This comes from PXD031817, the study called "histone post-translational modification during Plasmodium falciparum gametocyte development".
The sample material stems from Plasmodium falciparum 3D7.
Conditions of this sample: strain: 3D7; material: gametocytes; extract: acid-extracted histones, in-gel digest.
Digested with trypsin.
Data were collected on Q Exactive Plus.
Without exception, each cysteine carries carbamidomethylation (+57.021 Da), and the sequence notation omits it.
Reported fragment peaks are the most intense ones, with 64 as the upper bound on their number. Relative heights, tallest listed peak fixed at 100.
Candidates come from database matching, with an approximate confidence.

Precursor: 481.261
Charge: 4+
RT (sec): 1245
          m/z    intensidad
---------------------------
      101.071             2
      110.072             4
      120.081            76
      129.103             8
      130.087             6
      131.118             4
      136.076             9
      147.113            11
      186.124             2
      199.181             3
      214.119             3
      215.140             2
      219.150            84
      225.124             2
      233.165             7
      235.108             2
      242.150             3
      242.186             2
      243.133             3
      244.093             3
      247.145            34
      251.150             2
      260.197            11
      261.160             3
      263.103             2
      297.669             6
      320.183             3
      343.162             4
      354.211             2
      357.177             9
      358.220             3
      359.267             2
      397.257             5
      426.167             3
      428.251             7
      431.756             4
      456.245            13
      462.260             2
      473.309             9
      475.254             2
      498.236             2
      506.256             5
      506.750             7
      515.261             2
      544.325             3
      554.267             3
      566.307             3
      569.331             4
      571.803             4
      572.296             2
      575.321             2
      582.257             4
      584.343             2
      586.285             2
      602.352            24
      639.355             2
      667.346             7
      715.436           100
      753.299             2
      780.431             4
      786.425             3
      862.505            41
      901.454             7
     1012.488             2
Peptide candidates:
1. IKDFYILQDNQFHLK [secure]
PTMs: none
Chemical formula: C91H136N22O24
Intensity explained: 32%
Backbone bonds with an ion: 10 of 14
From protein: ATP-dependent 6-phosphofructokinase (PF3D7_1128300, Q8II80)
Position in protein: 1030-1044
Peak labels:
y1 147.113
y2 260.197
y3 397.257
y4 544.325
y6 786.425
y7 901.454
y8++ 515.261
y9++ 571.803
b2 242.186
b5 667.346
b6 780.431
y1-H2O 129.103
y1-NH3 130.087
y8-NH3 1012.488
y8-H2O++ 506.256
y8-NH3++ 506.750
a5 639.355
internal LQD 357.177
internal DFY 426.167
imm(Q) 101.071
imm(H) 110.072
imm(F) 120.081
imm(Y) 136.076
Looks chimeric with: VFLENVIK/2 at m/z 481.29, with b2 247.145, y3 359.267, y4 473.309, y5 602.352, y6 715.436, y7 862.505